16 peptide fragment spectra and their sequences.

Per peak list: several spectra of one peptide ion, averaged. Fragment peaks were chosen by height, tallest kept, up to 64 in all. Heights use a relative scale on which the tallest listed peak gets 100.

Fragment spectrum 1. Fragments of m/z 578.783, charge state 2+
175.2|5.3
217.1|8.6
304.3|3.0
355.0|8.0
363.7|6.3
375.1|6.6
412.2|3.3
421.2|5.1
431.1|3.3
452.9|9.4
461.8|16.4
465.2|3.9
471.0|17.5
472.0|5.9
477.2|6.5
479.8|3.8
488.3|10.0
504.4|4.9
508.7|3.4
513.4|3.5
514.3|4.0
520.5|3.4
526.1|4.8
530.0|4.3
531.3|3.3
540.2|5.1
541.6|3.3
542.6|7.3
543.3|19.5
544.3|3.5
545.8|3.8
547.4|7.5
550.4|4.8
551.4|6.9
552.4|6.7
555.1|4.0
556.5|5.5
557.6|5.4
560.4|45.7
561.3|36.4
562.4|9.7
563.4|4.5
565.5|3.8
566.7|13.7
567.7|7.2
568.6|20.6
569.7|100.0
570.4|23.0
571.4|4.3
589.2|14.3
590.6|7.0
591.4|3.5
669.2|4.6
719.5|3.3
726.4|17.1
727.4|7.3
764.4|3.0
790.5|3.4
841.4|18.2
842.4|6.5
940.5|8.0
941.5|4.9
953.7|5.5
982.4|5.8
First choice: SEVDHTLAER (very strong)
Protein match: Serine/threonine-protein kinase gad8 (gad8, Q9P7J8); Position in protein: 270-279
What each peak is: {"569.7": "precursor-H2O²⁺", "841.4": "y7", "471.0": "y8²⁺", "726.4": "y6", "461.8": "y8-H2O²⁺", "589.2": "y5", "488.3": "y4", "217.1": "b2", "940.5": "y8", "727.4": "y6 isotope", "842.4": "y7 isotope", "363.7": "y6²⁺", "982.4": "b9", "175.2": "y1", "421.2": "y7²⁺", "941.5": "y8 isotope", "669.2": "b6", "431.1": "b4", "764.4": "b7-H2O", "304.3": "y2"}

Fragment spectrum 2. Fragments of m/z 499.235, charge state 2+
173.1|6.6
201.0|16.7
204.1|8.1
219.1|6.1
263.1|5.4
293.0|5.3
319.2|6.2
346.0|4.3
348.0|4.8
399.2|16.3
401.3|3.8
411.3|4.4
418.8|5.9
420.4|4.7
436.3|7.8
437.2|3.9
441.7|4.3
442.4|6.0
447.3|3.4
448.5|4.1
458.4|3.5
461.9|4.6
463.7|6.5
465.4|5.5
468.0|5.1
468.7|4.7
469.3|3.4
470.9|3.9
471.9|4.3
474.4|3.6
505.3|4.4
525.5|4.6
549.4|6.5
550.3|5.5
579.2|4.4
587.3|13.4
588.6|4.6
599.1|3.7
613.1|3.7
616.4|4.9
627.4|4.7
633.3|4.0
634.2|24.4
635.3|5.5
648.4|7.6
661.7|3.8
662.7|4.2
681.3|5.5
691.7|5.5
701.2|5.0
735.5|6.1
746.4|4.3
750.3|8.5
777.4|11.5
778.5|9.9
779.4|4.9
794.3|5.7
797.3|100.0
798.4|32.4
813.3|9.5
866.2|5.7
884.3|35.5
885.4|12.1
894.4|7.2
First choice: ISYEWDGK (very strong)
Protein match: Ceramide-binding protein svf1 (svf1, Q09885); Position in protein: 293-300
What each peak is: {"797.3": "y6", "884.3": "y7", "798.4": "y6 isotope", "634.2": "y5", "201.0": "b2", "399.2": "y6²⁺", "885.4": "y7 isotope", "204.1": "y2", "173.1": "a2", "319.2": "y3", "794.3": "b6", "635.3": "y5 isotope"}

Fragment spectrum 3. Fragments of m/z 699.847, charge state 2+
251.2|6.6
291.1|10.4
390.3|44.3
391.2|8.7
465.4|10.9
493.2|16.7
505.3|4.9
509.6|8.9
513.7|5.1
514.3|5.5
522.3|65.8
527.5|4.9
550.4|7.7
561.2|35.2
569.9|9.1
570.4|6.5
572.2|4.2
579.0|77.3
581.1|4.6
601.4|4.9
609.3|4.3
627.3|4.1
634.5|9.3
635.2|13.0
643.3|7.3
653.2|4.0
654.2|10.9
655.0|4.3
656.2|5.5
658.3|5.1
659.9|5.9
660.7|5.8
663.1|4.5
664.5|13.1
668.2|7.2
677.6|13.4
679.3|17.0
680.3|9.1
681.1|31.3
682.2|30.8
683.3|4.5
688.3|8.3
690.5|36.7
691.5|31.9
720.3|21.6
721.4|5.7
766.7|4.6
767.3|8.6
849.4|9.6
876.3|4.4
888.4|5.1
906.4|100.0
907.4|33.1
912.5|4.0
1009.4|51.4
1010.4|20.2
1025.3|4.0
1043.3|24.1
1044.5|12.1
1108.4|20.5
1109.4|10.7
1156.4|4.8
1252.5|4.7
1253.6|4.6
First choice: LELHGESQDVGSK (very strong)
Protein match: Small ribosomal subunit protein eS1A (rps101, Q09781); Position in protein: 229-241
What each peak is: {"906.4": "y9", "579.0": "y11²⁺", "522.3": "y10²⁺ or a5", "1009.4": "b9", "390.3": "y4", "690.5": "precursor-H2O²⁺", "907.4": "y9 isotope", "1043.3": "y10", "720.3": "y7", "1108.4": "b10", "1010.4": "b9 isotope", "679.3": "b6", "493.2": "b4", "1044.5": "y10 isotope", "1109.4": "b10 isotope", "291.1": "y3", "849.4": "y8", "680.3": "b6 isotope", "569.9": "y11-H2O²⁺", "391.2": "y4 isotope", "643.3": "y12²⁺", "721.4": "y7 isotope", "888.4": "y9-H2O", "505.3": "y5", "1156.4": "y11", "1252.5": "b12", "1253.6": "b12 isotope", "876.3": "b8-H2O"}

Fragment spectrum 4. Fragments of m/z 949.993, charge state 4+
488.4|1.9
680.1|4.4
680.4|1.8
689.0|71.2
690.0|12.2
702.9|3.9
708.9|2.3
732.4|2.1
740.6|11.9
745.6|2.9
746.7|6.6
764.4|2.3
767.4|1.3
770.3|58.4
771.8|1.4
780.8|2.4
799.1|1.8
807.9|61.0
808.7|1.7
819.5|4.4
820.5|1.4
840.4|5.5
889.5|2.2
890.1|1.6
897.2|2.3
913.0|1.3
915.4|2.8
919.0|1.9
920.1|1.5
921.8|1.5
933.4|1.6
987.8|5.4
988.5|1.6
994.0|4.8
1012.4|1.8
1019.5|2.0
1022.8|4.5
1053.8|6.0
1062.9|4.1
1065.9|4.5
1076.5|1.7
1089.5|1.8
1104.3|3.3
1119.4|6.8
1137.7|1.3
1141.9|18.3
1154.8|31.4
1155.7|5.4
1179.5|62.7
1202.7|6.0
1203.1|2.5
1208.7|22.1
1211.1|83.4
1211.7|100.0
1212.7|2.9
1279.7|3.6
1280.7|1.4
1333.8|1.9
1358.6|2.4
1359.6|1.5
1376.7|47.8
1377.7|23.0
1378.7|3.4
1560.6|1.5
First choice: LLVHAVSEHVENAGVHSGDATIALPPYSLSEDILSR (strong)
Protein match: Carbamoyl phosphate synthase arginine-specific large chain, mitochondrial (arg4, O94313); Position in protein: 842-877
What each peak is: {"1211.1": "b24²⁺", "689.0": "y12²⁺", "1179.5": "b34³⁺", "807.9": "b24³⁺", "770.3": "b23³⁺", "1376.7": "y12", "1154.8": "b23²⁺", "1377.7": "y12 isotope", "1208.7": "b35³⁺", "1141.9": "b33³⁺", "740.6": "b22-H2O³⁺", "1119.4": "b22²⁺", "819.5": "y7", "1279.7": "y11", "745.6": "y13²⁺", "915.4": "y8-NH3", "1358.6": "y12-H2O", "732.4": "y6", "1359.6": "y12-H2O isotope", "820.5": "y7 isotope", "1280.7": "y11 isotope"}

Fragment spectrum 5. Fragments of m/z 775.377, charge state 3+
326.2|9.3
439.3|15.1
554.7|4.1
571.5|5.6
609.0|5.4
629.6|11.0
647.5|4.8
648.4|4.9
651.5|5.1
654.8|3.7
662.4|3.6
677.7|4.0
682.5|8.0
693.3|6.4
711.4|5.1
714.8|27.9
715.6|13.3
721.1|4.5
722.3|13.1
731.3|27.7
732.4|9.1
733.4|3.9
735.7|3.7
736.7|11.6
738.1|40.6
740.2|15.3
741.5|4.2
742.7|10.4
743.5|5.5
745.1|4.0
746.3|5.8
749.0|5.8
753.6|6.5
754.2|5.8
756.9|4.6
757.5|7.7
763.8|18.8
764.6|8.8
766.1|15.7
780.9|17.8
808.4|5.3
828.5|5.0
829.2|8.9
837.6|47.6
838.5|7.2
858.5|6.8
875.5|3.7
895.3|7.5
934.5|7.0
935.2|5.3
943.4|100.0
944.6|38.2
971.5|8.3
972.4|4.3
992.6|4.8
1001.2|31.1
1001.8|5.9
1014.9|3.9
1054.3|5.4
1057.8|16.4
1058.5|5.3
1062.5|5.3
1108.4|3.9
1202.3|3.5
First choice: LPIDPDLPGLGQHYC[+57.0215]IEC[+57.0215]AR (very strong)
Protein match: Zinc finger protein bud20 (bud20, Q9P370); Position in protein: 44-63
What each peak is: {"943.4": "y16²⁺", "837.6": "y14²⁺", "738.1": "y19³⁺", "1001.2": "y17²⁺", "780.9": "y13²⁺", "1057.8": "y18²⁺", "439.3": "b4", "629.6": "y16³⁺", "326.2": "b6²⁺", "971.5": "y7", "609.0": "b12²⁺", "808.4": "y6", "651.5": "b6", "648.4": "y5", "647.5": "y10²⁺", "972.4": "y7 isotope", "1108.4": "y8"}

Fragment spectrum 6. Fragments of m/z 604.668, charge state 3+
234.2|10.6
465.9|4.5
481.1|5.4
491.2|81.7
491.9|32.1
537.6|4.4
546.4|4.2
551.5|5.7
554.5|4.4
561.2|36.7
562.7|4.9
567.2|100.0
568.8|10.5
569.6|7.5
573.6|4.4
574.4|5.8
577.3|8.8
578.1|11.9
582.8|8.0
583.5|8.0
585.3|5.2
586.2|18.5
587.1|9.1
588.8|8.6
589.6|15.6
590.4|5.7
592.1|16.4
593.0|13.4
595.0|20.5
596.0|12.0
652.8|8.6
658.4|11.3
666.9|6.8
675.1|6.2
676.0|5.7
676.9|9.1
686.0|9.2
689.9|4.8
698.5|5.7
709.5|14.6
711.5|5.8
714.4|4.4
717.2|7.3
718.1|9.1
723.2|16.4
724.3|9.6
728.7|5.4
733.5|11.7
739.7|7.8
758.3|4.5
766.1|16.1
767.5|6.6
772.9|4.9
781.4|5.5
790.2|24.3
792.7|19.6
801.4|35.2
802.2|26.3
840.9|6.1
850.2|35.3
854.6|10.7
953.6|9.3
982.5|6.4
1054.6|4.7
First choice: LPAILLHSIDNYIDSK (very strong)
Protein match: Uncharacterized protein C1105.01 (SPBC1105.01, Q9Y824); Position in protein: 27-42
What each peak is: {"567.2": "y15³⁺", "850.2": "y15²⁺", "801.4": "y14²⁺", "790.2": "b14²⁺", "766.1": "y13²⁺", "709.5": "y12²⁺", "854.6": "y7", "234.2": "y2", "652.8": "y11²⁺", "1054.6": "y9", "758.3": "b7", "537.6": "b10²⁺"}

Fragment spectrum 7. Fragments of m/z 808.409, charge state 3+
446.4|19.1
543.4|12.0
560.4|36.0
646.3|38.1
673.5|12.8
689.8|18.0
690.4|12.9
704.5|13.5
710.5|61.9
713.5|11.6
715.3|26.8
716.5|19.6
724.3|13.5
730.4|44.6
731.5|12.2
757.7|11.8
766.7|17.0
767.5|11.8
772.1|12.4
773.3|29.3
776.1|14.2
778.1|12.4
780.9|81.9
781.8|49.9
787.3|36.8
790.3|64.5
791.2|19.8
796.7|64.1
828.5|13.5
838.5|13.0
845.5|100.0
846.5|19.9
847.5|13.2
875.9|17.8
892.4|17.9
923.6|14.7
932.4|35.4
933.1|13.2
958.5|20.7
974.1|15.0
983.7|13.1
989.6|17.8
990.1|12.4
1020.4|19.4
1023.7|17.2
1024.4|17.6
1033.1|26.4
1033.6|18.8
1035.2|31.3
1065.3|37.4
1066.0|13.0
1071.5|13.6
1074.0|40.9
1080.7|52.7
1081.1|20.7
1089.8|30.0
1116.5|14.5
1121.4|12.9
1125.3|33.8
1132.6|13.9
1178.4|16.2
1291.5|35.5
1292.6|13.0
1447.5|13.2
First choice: IYPEEM[+15.9949]IQTGISSIDGLNSIAR (very strong)
Protein match: V-type proton ATPase subunit B (vma2, P31411); Position in protein: 141-162
What each peak is: {"845.5": "y8", "780.9": "b14-H2O²⁺", "790.3": "b14²⁺", "1080.7": "b20-H2O²⁺", "730.4": "y7", "1074.0": "y20²⁺", "646.3": "b11²⁺", "560.4": "y5", "1291.5": "b11", "932.4": "b17²⁺", "1125.3": "b21²⁺", "1089.8": "b20²⁺", "1033.1": "b19²⁺", "958.5": "y9", "846.5": "y8 isotope", "1020.4": "b8", "446.4": "y4", "689.8": "b12²⁺", "892.4": "b7", "875.9": "b16²⁺", "989.6": "b18²⁺", "766.7": "y15²⁺", "1178.4": "b10", "923.6": "b17-H2O²⁺", "1132.6": "y11", "828.5": "y8-NH3", "724.3": "b13-H2O²⁺", "1292.6": "b11 isotope", "838.5": "b15-H2O²⁺", "1121.4": "b9", "673.5": "y6", "731.5": "y7 isotope"}

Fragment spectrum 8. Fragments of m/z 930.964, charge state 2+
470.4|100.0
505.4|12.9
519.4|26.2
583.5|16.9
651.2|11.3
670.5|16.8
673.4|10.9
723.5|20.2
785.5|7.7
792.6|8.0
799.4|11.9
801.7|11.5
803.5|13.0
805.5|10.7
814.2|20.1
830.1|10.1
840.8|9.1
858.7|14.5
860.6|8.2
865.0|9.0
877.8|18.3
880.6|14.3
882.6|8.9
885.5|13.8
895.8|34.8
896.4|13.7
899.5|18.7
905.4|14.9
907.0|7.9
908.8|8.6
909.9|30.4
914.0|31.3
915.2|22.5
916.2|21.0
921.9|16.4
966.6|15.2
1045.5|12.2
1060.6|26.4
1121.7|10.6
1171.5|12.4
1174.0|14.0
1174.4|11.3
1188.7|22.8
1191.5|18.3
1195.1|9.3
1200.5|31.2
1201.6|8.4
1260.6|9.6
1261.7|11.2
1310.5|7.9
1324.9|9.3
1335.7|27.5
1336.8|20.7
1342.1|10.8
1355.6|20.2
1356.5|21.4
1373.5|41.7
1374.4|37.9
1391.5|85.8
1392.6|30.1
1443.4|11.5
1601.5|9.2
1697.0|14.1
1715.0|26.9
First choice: SFYQFQNM[+15.9949]ESLPLIK (very strong)
Protein match: Uncharacterized helicase C17H9.02 (SPAC17H9.02, O13799); Position in protein: 572-586
What each peak is: {"470.4": "y4", "1391.5": "b11", "1392.6": "b11 isotope", "1335.7": "y11", "1060.6": "y9", "1188.7": "y10", "1336.8": "y11 isotope", "814.2": "y13²⁺", "1191.5": "b9", "583.5": "y5", "670.5": "y6", "921.9": "precursor-H2O²⁺", "1045.5": "b8-NH3", "799.4": "y7", "1174.4": "b9-NH3", "673.4": "b5", "1260.6": "b10-H2O"}

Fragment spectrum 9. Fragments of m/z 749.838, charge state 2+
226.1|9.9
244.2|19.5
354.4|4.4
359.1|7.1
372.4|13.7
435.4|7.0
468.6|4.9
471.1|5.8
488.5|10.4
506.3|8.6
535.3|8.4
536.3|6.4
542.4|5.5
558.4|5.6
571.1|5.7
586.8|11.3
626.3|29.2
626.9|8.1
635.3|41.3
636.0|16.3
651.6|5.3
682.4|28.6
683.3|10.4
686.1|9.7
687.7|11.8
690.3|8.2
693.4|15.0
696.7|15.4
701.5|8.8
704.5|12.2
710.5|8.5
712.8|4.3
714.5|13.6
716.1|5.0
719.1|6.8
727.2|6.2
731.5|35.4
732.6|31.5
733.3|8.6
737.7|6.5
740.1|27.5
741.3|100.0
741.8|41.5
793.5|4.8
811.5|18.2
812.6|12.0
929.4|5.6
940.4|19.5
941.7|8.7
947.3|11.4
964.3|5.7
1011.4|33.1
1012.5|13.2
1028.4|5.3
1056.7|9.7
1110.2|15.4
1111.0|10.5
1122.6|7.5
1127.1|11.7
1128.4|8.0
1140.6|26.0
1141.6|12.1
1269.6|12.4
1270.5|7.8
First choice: NDEEAEEFYKPK (very strong)
Protein match: Protein sum2 (sum2, Q9HGL3); Position in protein: 329-340
What each peak is: {"741.8": "precursor-NH3²⁺", "635.3": "y10²⁺", "1011.4": "y8", "682.4": "y5", "1140.6": "y9", "940.4": "y7", "244.2": "y2", "811.5": "y6", "372.4": "y3", "1012.5": "y8 isotope", "1269.6": "y10", "1141.6": "y9 isotope", "812.6": "y6 isotope", "947.3": "b8-NH3", "683.3": "y5 isotope", "226.1": "y2-H2O", "506.3": "y8²⁺", "535.3": "y4", "1270.5": "y10 isotope", "1122.6": "y9-H2O", "359.1": "b3", "471.1": "b4-NH3", "964.3": "b8", "571.1": "y9²⁺", "793.5": "y6-H2O", "354.4": "y3-H2O"}

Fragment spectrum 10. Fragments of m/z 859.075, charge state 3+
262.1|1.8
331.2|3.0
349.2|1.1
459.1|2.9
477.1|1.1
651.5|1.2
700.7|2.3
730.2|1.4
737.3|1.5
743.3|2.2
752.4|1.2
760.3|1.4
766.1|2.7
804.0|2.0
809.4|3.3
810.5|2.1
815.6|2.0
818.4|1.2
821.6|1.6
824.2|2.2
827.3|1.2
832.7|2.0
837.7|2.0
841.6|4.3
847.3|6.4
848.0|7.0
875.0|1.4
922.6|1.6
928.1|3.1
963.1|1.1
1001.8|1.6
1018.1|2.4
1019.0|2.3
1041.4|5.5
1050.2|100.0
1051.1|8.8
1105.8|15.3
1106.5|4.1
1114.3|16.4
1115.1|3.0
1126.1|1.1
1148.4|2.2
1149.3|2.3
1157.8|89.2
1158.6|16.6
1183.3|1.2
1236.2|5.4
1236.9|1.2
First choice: NFSQPFFTFWDHVLGTYM[+15.9949]PPK (very strong)
Protein match: Sphingolipid C4-hydroxylase sur2 (sur2, O94298); Position in protein: 255-275
What each peak is: {"1050.2": "y17²⁺", "1157.8": "y19²⁺", "1114.3": "y18²⁺", "1105.8": "y18-NH3²⁺", "809.4": "y7", "928.1": "y15²⁺", "331.2": "b3-H2O", "459.1": "b4-H2O", "743.3": "y18³⁺", "810.5": "y7 isotope", "804.0": "y13²⁺"}

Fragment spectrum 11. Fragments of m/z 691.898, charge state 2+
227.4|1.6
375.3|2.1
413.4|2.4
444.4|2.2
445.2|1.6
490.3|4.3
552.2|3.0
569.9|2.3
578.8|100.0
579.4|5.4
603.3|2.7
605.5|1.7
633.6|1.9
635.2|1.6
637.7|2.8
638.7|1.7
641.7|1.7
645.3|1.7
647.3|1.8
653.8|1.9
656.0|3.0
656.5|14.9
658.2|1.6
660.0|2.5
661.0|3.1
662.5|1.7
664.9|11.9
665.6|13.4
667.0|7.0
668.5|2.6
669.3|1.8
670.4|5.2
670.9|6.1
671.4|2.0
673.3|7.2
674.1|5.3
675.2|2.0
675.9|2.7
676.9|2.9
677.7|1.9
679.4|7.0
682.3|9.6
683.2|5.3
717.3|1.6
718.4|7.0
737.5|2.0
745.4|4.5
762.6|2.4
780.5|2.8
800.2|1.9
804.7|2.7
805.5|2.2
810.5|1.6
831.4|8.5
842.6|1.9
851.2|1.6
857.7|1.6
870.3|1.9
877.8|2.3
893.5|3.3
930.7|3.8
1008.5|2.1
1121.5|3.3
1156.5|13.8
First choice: ILPEVIDLDLSR (very strong)
Protein match: Cell polarity protein alp21 (alp21, Q10303); Position in protein: 139-150
What each peak is: {"578.8": "y10²⁺", "1156.5": "y10", "665.6": "b6", "831.4": "y7", "718.4": "y6", "490.3": "y4", "893.5": "b8", "1121.5": "b10", "552.2": "b5", "780.5": "b7", "603.3": "y5", "375.3": "y3", "1008.5": "b9"}

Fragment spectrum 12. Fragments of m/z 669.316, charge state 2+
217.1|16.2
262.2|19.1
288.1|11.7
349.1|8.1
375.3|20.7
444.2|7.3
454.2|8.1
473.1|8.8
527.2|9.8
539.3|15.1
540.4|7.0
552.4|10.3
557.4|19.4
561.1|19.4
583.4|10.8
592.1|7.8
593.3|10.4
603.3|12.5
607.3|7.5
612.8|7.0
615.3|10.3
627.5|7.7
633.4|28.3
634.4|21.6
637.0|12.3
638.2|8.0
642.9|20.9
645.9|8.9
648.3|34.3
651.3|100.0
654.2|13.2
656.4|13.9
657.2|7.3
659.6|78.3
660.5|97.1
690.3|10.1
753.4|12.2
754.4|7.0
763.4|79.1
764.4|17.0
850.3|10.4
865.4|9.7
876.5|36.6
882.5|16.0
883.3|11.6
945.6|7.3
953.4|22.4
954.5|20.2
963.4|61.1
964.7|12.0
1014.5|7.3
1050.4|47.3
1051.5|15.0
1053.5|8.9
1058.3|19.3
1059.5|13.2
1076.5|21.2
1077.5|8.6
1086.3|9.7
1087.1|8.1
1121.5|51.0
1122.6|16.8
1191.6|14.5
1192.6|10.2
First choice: SEASSLDC[+57.0215]LIDK (very strong)
Protein match: pH-response regulator protein palA/rim20 (rim20, Q09807); Position in protein: 423-434
What each peak is: {"660.5": "precursor-H2O²⁺", "763.4": "y6", "963.4": "y8 or b9", "1121.5": "y10", "1050.4": "y9", "876.5": "y7", "648.3": "y5", "1076.5": "b10", "375.3": "y3 or b4", "262.2": "y2", "764.4": "y6 isotope", "1122.6": "y10 isotope", "217.1": "b2", "1051.5": "y9 isotope", "1191.6": "b11", "288.1": "b3", "850.3": "b8", "1192.6": "b11 isotope", "690.3": "b7", "1077.5": "b10 isotope", "444.2": "b5-H2O"}

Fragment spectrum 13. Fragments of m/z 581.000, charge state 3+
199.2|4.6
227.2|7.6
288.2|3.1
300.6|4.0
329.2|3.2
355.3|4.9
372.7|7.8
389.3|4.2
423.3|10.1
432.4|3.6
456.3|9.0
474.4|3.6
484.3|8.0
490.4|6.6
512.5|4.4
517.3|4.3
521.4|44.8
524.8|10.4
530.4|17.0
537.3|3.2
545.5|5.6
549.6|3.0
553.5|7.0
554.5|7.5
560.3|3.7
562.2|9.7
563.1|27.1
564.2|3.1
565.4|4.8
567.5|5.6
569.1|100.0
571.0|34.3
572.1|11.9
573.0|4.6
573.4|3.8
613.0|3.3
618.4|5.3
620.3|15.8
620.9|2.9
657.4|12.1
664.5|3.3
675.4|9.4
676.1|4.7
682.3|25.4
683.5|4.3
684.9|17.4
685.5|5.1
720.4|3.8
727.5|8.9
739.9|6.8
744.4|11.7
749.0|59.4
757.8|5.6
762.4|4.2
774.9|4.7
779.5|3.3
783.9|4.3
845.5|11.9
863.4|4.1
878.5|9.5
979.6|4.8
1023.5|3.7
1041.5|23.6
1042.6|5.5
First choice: LLGAEVVPVTSGTQTLR (very strong)
Protein match: Tryptophan synthase (trp2, O13831); Position in protein: 445-461
What each peak is: {"749.0": "y15-H2O²⁺", "521.4": "y10-H2O²⁺", "571.0": "y11-H2O²⁺", "682.3": "b7", "684.9": "y13-H2O²⁺", "530.4": "y10²⁺", "620.3": "y12-H2O²⁺", "657.4": "y6-H2O", "845.5": "y8-H2O", "744.4": "y7-H2O", "524.8": "b11-H2O²⁺", "423.3": "y8-H2O²⁺", "562.2": "b12²⁺", "878.5": "b9", "675.4": "y6", "456.3": "a5", "727.5": "b15²⁺", "484.3": "b5", "227.2": "b2", "490.4": "b10²⁺", "618.4": "y5", "355.3": "b4", "979.6": "b10", "565.4": "b6-H2O", "199.2": "a2", "517.3": "y4", "389.3": "y3", "762.4": "y7", "863.4": "y8", "432.4": "y8²⁺", "779.5": "b8", "613.0": "b13²⁺", "664.5": "b7-H2O", "288.2": "y2"}

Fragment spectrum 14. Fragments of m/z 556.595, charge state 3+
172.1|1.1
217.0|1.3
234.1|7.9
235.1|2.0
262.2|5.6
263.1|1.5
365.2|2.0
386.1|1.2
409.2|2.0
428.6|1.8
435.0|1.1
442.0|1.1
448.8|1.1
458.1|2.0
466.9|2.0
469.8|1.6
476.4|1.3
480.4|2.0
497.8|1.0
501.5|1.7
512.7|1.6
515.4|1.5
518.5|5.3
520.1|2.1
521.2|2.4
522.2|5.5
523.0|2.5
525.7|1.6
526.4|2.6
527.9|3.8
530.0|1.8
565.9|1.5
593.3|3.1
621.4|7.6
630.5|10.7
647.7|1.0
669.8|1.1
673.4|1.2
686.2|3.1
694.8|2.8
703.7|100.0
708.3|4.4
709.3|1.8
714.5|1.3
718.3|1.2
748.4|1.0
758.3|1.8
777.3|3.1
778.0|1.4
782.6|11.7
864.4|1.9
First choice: NFFEEHGVDLDAFK (very strong)
Protein match: Multiple RNA-binding domain-containing protein 1 (mrd1, O13620); Position in protein: 486-499
What each peak is: {"703.7": "y12²⁺", "630.5": "y11²⁺", "234.1": "a2", "621.4": "y11-H2O²⁺", "262.2": "b2", "708.3": "y6", "777.3": "y13²⁺", "593.3": "y5", "694.8": "y12-H2O²⁺", "521.2": "b4-NH3", "365.2": "y3", "409.2": "b3", "709.3": "y6 isotope"}

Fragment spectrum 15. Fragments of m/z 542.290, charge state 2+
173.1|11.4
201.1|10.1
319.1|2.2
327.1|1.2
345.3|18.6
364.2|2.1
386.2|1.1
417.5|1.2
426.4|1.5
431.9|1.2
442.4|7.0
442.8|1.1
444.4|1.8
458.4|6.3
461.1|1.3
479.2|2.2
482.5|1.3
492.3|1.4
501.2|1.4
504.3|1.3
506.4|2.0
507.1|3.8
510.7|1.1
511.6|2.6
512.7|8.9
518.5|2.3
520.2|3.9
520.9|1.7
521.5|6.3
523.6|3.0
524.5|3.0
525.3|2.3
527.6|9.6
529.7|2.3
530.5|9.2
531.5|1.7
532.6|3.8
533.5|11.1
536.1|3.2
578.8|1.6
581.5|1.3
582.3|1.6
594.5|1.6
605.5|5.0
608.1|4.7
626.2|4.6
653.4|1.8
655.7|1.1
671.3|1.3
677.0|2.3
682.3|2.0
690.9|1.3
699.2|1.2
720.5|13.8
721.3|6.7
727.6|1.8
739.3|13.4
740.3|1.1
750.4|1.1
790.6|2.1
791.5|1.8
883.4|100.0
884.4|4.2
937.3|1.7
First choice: SIYDFIPTK (very strong)
Protein match: Nucleoporin nup189 (nup189, Q9UTK4); Position in protein: 1244-1252
What each peak is: {"883.4": "y7", "345.3": "y3", "720.5": "y6", "739.3": "b6", "173.1": "a2", "533.5": "precursor-H2O²⁺", "201.1": "b2", "442.4": "y7²⁺", "458.4": "y4", "605.5": "y5", "626.2": "b5", "884.4": "y7 isotope", "479.2": "b4", "364.2": "b3", "740.3": "b6 isotope"}

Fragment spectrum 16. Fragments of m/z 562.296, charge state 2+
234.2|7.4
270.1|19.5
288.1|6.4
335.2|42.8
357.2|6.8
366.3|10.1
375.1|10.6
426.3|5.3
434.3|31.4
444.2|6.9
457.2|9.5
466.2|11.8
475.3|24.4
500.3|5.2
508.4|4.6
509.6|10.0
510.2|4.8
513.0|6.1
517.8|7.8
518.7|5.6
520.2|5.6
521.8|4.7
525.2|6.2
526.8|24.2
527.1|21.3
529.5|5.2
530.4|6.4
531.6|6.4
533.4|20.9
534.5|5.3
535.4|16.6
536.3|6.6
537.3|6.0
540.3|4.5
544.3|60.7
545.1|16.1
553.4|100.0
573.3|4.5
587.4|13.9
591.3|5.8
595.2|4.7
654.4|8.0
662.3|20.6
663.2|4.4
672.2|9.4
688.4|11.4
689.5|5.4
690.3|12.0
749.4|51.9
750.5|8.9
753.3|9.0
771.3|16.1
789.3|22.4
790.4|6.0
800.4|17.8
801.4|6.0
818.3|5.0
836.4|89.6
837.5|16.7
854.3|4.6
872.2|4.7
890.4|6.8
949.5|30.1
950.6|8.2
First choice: SSLSSEVVTSK (very strong)
Protein match: Adenylyl cyclase-associated protein (cap1, P36621); Position in protein: 499-509
What each peak is: {"553.4": "precursor-H2O²⁺", "836.4": "y8", "749.4": "y7", "335.2": "y3", "434.3": "y4", "949.5": "y9", "475.3": "y9²⁺", "789.3": "b8", "533.4": "y5", "662.3": "y6", "270.1": "b3-H2O", "837.5": "y8 isotope", "771.3": "b8-H2O", "690.3": "b7", "375.1": "b4", "366.3": "y7-H2O²⁺", "672.2": "b7-H2O", "750.5": "y7 isotope", "950.6": "y9 isotope", "234.2": "y2", "444.2": "b5-H2O", "890.4": "b9", "357.2": "b4-H2O", "288.1": "b3", "790.4": "b8 isotope", "591.3": "b6", "534.5": "y5 isotope", "573.3": "b6-H2O", "663.2": "y6 isotope"}

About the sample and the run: Taxon: Schizosaccharomyces pombe. Fragmentation by CID. Fragment masses are of low resolution, good to about 0.5 m/z.